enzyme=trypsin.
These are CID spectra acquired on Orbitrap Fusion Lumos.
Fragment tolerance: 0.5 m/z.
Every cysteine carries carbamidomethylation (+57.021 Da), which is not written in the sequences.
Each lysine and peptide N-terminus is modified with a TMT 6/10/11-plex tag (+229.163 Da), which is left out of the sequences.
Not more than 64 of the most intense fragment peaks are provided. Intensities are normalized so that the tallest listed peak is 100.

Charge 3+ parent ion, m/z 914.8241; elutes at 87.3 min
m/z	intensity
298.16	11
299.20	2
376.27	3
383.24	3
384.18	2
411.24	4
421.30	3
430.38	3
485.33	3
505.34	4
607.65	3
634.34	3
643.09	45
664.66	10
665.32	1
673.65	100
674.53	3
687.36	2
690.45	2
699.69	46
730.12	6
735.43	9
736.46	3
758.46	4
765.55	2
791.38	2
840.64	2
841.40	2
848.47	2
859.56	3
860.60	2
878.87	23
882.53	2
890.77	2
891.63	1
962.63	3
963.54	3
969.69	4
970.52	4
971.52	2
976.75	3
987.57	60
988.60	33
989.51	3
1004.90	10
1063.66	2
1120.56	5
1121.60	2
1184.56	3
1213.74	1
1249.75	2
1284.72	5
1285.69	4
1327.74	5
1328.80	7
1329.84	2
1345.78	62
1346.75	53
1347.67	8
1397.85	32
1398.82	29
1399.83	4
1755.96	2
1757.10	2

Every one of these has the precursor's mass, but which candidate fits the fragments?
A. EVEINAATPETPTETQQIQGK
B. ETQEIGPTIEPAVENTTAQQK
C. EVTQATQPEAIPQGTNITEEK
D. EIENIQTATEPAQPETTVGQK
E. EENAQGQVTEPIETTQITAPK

C, EVTQATQPEAIPQGTNITEEK. Series b and y, matched ions: 3 for A, 2 for B, 21 for C, 1 for D and 8 for E.

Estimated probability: 99%
Annotated peaks: y1 at 376.27; y2 at 505.34; b10++ at 643.09; y10-H2O++ at 664.66; y10++ at 673.65; b11-H2O++ at 690.45; b11++ at 699.69; y11++ at 730.12; y4 at 735.43; y4 13C at 736.46; b5 at 758.46; y12++ at 765.55; y5 at 848.47; b6 at 859.56; y14++ at 878.87; y6 at 962.63; b7 at 987.57; b7 13C at 988.60; b17++ at 1004.90; y7 at 1063.66; y8 at 1120.56; y8 13C at 1121.60; b9 at 1213.74; b10 at 1284.72; b10 13C at 1285.69; y10-H2O at 1327.74; y10-NH3 at 1328.80; y10-NH3 13C at 1329.84; y10 at 1345.78; y10 13C at 1346.75; b11 at 1397.85; b11 13C at 1398.82; y14 at 1755.96; y14 13C at 1757.10